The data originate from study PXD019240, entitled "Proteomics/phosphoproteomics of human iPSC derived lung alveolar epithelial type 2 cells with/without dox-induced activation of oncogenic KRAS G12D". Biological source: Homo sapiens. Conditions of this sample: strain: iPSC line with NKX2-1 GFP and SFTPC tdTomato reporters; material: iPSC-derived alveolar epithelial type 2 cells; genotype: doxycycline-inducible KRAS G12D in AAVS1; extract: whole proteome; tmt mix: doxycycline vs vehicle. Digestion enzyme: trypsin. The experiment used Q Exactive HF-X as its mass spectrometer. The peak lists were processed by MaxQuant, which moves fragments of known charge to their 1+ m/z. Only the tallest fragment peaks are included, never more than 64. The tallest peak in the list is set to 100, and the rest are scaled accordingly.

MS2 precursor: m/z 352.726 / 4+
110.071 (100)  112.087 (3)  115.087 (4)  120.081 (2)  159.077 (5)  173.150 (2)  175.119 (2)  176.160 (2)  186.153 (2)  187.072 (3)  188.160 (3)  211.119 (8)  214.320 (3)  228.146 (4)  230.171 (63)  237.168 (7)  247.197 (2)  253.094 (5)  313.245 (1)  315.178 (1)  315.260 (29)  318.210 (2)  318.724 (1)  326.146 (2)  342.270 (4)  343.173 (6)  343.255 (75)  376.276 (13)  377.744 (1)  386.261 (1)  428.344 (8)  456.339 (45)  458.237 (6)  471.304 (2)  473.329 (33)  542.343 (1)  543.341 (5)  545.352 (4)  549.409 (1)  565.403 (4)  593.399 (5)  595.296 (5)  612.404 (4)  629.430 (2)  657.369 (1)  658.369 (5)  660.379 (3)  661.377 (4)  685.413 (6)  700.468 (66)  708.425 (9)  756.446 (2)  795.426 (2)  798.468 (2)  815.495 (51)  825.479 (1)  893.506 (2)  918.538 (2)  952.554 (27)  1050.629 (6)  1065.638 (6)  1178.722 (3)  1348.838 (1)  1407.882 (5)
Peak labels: [(376.276, "y1 +K[TMT6plex]"), (473.329, "y2 +P"), (237.168, "y2++"), (629.430, "y3 +R"), (700.468, "y4 +A"), (815.495, "y5 +D"), (952.554, "y6 +H"), (1065.638, "y7 +L"), (343.255, "b1 +[TMT6plex]-L"), (456.339, "b2 +L"), (593.399, "b3 +H"), (708.425, "b4 +D"), (612.404, "y3-NH3"), (798.468, "y5-NH3"), (918.538, "b6-NH3"), (315.260, "a1"), (428.344, "a2"), (565.403, "a3"), (1407.882, "p"), (159.077, "int. DA-CO"), (187.072, "int. DA"), (228.146, "int. AR"), (253.094, "int. HD"), (343.173, "int. DAR"), (110.071, "imm. H"), (112.087, "imm. R-NH3"), (230.171, "cleaved tag")]
Top candidate: [TMT6plex]-LLHDARPK[TMT6plex]
Match probability: 99%
Elemental formula: C58[13C]8H112N16[15N]2O15; Calculated monoisotopic mass: 1406.8764 Da; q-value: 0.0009; Source protein: DNA (cytosine-5)-methyltransferase 3A (DNMT3A, Q9Y6K1); Taxon: Homo sapiens; Order taken from the database: none